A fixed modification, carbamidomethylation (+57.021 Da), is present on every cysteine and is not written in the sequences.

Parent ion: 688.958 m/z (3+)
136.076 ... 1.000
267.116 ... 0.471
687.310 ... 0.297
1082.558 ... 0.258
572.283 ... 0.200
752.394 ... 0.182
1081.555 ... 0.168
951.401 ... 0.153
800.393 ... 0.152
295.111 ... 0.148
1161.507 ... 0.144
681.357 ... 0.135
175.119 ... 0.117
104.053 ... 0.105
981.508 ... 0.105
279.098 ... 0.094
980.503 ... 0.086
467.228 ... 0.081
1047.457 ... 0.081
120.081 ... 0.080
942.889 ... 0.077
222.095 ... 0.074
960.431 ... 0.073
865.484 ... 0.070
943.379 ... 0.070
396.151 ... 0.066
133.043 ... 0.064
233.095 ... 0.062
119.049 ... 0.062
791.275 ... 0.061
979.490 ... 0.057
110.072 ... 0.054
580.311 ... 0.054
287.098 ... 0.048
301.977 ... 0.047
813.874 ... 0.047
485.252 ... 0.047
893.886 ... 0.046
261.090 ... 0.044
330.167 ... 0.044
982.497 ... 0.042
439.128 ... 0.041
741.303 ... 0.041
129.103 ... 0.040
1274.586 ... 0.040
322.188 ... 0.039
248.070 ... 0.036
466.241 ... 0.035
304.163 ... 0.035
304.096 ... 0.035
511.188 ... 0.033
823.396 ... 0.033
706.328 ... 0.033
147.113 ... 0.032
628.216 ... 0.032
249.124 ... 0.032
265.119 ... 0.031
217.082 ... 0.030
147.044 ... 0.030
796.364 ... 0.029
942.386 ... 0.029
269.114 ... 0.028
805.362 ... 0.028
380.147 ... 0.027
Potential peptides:
1. YN[Deamidated]CTNHINSCIDSYFR 99%
Modifications: deamidation on N2
Intensity explained: 52%
Backbone bonds with an ion: 14 of 15
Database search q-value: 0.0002
From protein: Acetyl-coenzyme A carboxylase carboxyl transferase subunit beta, chloroplastic (accD, P56765)
Position in protein: 148-163
Organism: Arabidopsis thaliana
Observed mass: 2063.852 Da
Order not fixed by the main ion series: T4-N5
Peaks accounted for:
| m/z | ion |
|---|---|
| 136.076 | imm. Y |
| 687.310 | y5 |
| 572.283 | y4 |
| 951.401 | y15²⁺ |
| 800.393 | y6 |
| 1161.507 | y9 |
| 175.119 | y1 |
| 279.098 | b2 |
| 1047.457 | y8 |
| 120.081 | imm. F |
| 942.889 | y15-NH3²⁺ |
| 960.431 | y7 |
| 133.043 | imm. C(cam) |
| 791.275 | b6 |
| 110.072 | imm. H |
| 813.874 | y13²⁺ |
| 485.252 | y3 |
| 893.886 | y14²⁺ |
| 261.090 | b2-H2O |
| 439.128 | b3 |
| 1274.586 | y10 |
| 322.188 | y2 |
| 248.070 | int SC |
| 466.241 | int TNHI |
| 706.328 | y11²⁺ |
| 942.386 | y15-H2O²⁺ |
| 805.362 | y13-NH3²⁺ |

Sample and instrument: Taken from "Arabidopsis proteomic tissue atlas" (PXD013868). Sample organism: Arabidopsis thaliana. Recorded for this sample: strain: Columbia-0; genotype: wild type. Digestion of the proteins employed trypsin. Peptides were fragmented with HCD and the spectra were recorded on Q Exactive HF.